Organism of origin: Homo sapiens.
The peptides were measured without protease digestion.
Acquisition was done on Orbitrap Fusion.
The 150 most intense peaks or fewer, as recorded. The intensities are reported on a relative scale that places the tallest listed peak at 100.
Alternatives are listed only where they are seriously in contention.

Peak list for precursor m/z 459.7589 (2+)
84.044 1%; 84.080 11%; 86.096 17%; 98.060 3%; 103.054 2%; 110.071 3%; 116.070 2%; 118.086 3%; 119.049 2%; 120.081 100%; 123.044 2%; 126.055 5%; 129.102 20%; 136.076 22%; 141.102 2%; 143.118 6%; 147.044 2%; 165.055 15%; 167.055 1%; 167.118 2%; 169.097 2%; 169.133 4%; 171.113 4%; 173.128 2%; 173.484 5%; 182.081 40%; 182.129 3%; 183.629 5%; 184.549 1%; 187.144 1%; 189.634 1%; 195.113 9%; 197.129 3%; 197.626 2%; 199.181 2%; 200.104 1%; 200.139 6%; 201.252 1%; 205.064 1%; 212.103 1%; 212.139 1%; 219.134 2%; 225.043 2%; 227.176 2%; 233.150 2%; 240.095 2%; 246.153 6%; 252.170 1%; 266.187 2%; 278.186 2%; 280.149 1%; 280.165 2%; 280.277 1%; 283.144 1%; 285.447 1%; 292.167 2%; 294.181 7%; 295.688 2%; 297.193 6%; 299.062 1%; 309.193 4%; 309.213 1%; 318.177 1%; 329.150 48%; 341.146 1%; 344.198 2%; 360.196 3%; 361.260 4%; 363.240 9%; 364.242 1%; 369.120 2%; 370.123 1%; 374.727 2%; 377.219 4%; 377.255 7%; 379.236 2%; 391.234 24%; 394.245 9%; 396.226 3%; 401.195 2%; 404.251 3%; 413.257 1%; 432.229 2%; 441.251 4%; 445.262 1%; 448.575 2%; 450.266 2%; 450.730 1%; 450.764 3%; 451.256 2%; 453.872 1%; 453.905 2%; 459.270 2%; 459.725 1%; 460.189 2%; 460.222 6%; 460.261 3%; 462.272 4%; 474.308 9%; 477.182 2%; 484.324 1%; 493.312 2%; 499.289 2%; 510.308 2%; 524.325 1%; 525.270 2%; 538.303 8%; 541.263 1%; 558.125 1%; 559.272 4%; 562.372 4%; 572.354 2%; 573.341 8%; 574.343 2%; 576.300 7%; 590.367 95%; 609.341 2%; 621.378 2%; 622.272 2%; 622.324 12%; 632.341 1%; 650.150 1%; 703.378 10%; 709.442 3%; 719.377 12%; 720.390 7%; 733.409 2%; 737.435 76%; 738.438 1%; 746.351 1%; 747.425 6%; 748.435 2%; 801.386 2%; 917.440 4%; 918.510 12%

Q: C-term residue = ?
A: Tyrosine (Y).

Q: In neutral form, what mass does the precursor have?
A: Using (m/z − 1.00728) × 2, the mass is 917.503 Da.

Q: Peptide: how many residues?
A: Residue count: 8.

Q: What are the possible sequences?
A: KAPPPVFY - 0.99

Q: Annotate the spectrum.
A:
m/z 120.08: immonium F
m/z 590.37: b6+
m/z 737.44: b7+
m/z 329.15: y2+
m/z 182.08: y1+
m/z 391.23: PPPV internal
m/z 136.08: immonium Y
m/z 719.38: y6+
m/z 622.32: y5+
m/z 918.51: p+
m/z 84.08: immonium K-NH3
m/z 195.11: PP internal
m/z 394.25: b4+
m/z 573.34: b6-NH3+
m/z 538.30: PPPVF internal
m/z 294.18: PPV internal
m/z 297.19: b3+
m/z 246.15: b5++
m/z 200.14: b2+
m/z 169.13: PV-CO internal
m/z 562.37: a6+
m/z 441.25: PPVF internal
m/z 377.22: b4-NH3+
m/z 709.44: a7+
m/z 197.13: PV internal
m/z 182.13: b2-H2O+
m/z 525.27: y4+
m/z 197.63: b4++
m/z 280.17: b3-NH3+
m/z 169.10: AP internal
m/z 167.12: PP-CO internal
m/z 141.10: AP-CO internal
m/z 344.20: PVF internal
m/z 295.69: b6++
m/z 574.34: b6-NH3+ iso1
m/z 572.35: b6-H2O+
m/z 292.17: PPP internal
m/z 738.44: b7+ iso1